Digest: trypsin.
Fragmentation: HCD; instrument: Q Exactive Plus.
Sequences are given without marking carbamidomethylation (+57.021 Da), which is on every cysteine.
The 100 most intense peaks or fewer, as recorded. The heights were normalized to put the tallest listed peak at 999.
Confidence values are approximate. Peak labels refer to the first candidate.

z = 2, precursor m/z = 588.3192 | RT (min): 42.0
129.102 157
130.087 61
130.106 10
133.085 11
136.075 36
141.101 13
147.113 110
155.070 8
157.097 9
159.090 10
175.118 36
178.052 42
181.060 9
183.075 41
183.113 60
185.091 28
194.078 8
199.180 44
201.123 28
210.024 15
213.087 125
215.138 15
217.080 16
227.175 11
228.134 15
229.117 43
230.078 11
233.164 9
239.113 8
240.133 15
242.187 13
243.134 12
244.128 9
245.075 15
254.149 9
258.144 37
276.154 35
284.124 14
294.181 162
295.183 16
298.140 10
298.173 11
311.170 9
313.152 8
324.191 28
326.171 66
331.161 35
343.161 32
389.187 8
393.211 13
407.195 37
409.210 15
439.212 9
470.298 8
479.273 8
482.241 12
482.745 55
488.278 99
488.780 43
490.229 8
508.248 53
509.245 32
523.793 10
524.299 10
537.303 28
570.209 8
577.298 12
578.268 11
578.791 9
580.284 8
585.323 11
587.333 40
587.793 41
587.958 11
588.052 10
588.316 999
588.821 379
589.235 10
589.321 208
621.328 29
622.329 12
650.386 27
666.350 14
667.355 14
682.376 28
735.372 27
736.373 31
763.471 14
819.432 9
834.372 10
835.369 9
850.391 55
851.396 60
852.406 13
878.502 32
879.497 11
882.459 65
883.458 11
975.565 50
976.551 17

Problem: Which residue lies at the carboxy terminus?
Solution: K = lysine.

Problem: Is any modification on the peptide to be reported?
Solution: Yes, the peptide is modified: acetylation on the N-terminus.

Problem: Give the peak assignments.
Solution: parent^2 = 588.316, parent^2 isotope = 588.821, parent^2 2nd isotope = 589.321, y2 = 294.181, y1-H2O = 129.102, y1 = 147.113, y8^2 = 488.278, PDI internal = 326.171, b8 = 882.459, y1-NH3 = 130.087, b5-H2O = 508.248, y8 = 975.565, y8^2 isotope = 488.780, b2-H2O = 183.075, y7 = 878.502, b6-H2O = 621.328, PDILKD internal = 682.376, y4 = 537.303, y5 = 650.386, y2 isotope = 295.183, y3 = 409.210, y6 = 763.471, APD internal = 284.124, b6-H2O isotope = 622.329, b8 isotope = 883.458, y9^2 = 523.793, b3 = 298.140, y9^2 isotope = 524.299, y1-H2O isotope = 130.106, y8-H2O^2 = 479.273, DILK internal = 470.298

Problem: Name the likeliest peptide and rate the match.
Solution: [+42.0106]-SAPDILKDFK (99%)

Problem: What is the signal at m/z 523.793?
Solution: Peak m/z 523.793 -> y9^2: the last 9 residues (APDILKDFK), charge 2+.

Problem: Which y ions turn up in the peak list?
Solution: y1, y2, y3, y4, y5, y6, y7, y8 and y9.

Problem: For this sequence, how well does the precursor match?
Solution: Since the calculated m/z is 588.3190, the error works out to +0.4 ppm.